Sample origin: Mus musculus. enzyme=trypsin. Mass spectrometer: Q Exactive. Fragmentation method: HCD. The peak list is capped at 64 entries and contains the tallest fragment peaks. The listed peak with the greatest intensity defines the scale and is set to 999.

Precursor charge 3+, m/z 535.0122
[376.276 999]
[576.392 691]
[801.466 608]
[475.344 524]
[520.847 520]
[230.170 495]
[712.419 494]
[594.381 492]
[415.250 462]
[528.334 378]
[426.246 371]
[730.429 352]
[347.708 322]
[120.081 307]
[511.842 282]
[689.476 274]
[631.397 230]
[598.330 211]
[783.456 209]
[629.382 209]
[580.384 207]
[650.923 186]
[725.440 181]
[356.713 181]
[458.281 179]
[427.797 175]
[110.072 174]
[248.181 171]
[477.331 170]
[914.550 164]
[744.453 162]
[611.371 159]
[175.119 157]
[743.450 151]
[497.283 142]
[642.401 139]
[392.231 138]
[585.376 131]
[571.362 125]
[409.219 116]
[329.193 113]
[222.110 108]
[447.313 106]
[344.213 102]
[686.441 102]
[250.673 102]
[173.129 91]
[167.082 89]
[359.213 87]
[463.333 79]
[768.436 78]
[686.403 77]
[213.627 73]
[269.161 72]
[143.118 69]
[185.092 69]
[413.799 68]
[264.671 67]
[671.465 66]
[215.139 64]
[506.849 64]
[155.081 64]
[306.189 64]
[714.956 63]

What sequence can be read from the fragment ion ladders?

Charge 3+ and m/z 535.0122 put the neutral mass of the precursor at 1602.015 Da.

y ions: C-terminus first, starting mass water plus a proton (19.018):
y1 376.276: +357.258 = K(+229.16)
y2 475.344: +99.068 = V
y3 576.392: +101.048 = T
y4 689.476: +113.084 = L/I
From the last y ion to the intact peptide (MH+): 913.55 = a gap that this step does not resolve

Start at 1.007 (a proton) and follow the b series from the N-terminus:
b1 344.213: +343.206 = N with the terminal +229.16
b2 415.250: +71.037 = A
b3 528.334: +113.084 = L/I
b4 629.382: +101.048 = T
b5 730.429: +101.047 = T
b6 801.466: +71.037 = A
b7 914.550: +113.084 = L/I

The matched peptide is [TMT6plex]-NAITTAILTVK[TMT6plex], calculated mass 1602.012 Da. These steps cannot tell L from I.

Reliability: very strong, 99%
Annotated peaks:
215.139  internal IT
230.170  whole tag
344.213  b1
376.276  y1
415.250  b2
475.344  y2
528.334  b3
576.392  y3
611.371  b4-18
629.382  b4
671.465  y4-18
689.476  y4
712.419  b5-18
730.429  b5
783.456  b6-18
801.466  b6
914.550  b7